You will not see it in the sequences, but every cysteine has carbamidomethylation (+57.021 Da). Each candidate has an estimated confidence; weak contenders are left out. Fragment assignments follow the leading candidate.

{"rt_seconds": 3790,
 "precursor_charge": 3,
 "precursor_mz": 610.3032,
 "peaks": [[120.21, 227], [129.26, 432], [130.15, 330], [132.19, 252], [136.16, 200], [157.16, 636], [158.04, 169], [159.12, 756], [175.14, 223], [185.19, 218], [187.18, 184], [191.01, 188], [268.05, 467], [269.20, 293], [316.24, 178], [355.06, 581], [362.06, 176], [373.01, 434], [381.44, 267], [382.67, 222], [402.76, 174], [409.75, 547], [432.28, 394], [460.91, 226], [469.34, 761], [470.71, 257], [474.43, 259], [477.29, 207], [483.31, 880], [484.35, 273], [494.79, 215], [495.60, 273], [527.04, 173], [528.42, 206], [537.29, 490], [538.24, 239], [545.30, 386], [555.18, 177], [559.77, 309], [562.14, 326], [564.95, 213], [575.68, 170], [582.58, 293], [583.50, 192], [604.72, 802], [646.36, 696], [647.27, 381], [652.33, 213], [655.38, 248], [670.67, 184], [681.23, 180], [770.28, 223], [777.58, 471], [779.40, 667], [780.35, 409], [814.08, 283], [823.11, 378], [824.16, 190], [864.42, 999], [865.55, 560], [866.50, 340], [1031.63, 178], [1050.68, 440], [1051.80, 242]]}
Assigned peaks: [(157.16, "y1-H2O"), (159.12, "imm(W)"), (175.14, "y1"), (268.05, "b2"), (381.44, "b7-H2O²⁺"), (432.28, "y3"), (474.43, "b8-H2O²⁺"), (483.31, "b8²⁺"), (527.04, "b9²⁺"), (537.29, "b5"), (545.30, "y4"), (646.36, "y5"), (647.27, "y5 M+1"), (777.58, "y6"), (779.40, "b7"), (780.35, "b7 M+1"), (864.42, "y7"), (865.55, "y7 M+1"), (1050.68, "y8"), (1051.80, "y8 M+1")]
Sequences that fit:
- (pyro)-QRPGDNKWSMTIWAR | 99%
PTMs: cyclisation to pyroglutamate on the N-terminus; Formula: C81H121N25O22S; Error: +2.1 ppm; Observed mass: 1827.888 Da

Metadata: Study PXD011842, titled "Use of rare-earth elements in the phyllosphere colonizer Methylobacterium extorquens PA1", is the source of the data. Species: Methylorubrum extorquens PA1. The peptides result from digestion with trypsin. Tandem mass spectra were obtained on Orbitrap Fusion by means of HCD fragmentation. MS2 resolution: low (0.5 m/z tolerance).